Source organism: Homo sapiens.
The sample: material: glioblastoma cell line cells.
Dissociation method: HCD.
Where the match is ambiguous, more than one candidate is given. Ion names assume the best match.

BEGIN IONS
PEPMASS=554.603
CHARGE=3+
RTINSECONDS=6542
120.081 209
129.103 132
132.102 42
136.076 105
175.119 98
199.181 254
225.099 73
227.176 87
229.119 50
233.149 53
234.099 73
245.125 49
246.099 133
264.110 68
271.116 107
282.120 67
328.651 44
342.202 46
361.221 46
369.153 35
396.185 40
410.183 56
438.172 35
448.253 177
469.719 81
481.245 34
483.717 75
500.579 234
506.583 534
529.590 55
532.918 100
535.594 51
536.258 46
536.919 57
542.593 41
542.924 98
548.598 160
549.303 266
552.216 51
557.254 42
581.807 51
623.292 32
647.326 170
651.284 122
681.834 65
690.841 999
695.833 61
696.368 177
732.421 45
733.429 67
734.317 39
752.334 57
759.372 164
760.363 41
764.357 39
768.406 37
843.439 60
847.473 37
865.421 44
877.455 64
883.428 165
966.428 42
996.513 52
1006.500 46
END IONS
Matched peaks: {"175.119": "y1+ +R", "361.221": "y3+ +VS", "448.253": "y4+ +S", "549.303": "y5+ +T", "696.368": "y6+ +F", "843.439": "y7+ +F", "1006.500": "y8+ +Y", "581.807": "y9++ +R", "647.326": "y10++ +M", "690.841": "y11++ +S", "759.372": "y12++ +H", "506.583": "y12+++", "535.594": "y13+++ +S", "282.120": "b3+ +GSH", "369.153": "b4+ +S", "328.651": "b6++ +MR", "410.183": "b7++ +Y", "966.428": "b8+ +F", "483.717": "b8++", "557.254": "b9++ +F", "245.125": "y2-NH3+", "681.834": "y11-H2O++", "264.110": "b3-H2O+", "548.598": "p-H2O+++", "225.099": "int SH", "120.081": "immonium F", "136.076": "immonium Y"}
Peptide: GSHSMRYFFTSVSR
Posterior probability: 0.99
Next best: none found
PTMs: none; Monoisotopic mass: 1660.7780 Da; Intensity explained: 59%; Cleavages seen: 12 of 13; Protein match: HLA class I histocompatibility antigen, A alpha chain (HLA-A, P04439); Precursor neutral mass: 1660.787 Da; Order not shown by the fragments: V12-S13